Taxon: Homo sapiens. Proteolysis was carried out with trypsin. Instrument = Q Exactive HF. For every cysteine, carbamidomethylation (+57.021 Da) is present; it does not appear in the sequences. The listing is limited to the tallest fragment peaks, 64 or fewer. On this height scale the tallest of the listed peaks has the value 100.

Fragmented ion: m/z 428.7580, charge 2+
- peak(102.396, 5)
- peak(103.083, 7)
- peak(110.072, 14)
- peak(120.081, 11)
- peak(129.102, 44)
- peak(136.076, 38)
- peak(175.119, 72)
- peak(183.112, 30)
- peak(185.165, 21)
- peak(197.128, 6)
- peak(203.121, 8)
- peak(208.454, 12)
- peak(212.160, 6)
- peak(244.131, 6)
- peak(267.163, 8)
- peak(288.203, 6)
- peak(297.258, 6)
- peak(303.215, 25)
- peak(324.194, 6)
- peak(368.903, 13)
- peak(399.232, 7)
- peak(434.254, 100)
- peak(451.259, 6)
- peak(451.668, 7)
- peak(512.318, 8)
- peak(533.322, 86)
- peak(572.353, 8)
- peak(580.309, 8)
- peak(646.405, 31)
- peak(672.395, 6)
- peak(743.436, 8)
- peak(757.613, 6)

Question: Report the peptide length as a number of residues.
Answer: Length: 7 residues.

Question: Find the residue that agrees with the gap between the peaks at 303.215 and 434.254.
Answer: Observed difference: 131.039. Matching residue: methionine (M). Residue mass: 131.040.

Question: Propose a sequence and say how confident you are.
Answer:
* [Gln->pyro-Glu]-QVIVMKR (confidence 0.99)

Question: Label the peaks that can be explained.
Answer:
| m/z | ion |
|---|---|
| 175.119 | y1+ +R |
| 303.215 | y2+ +K |
| 434.254 | y3+ +M |
| 533.322 | y4+ +V |
| 267.163 | y4++ |
| 646.405 | y5+ +I |
| 324.194 | b3+ +[Gln->pyro-Glu]-QVI |
| 183.112 | a2+ |

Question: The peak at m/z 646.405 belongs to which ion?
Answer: Ion y5+ is the peak at m/z 646.405: the last 5 residues (IVMKR), charge 1+.

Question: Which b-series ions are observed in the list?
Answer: b3.

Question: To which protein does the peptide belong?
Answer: NAD(P) transhydrogenase, mitochondrial (NNT, Q13423), residues 1037 to 1043.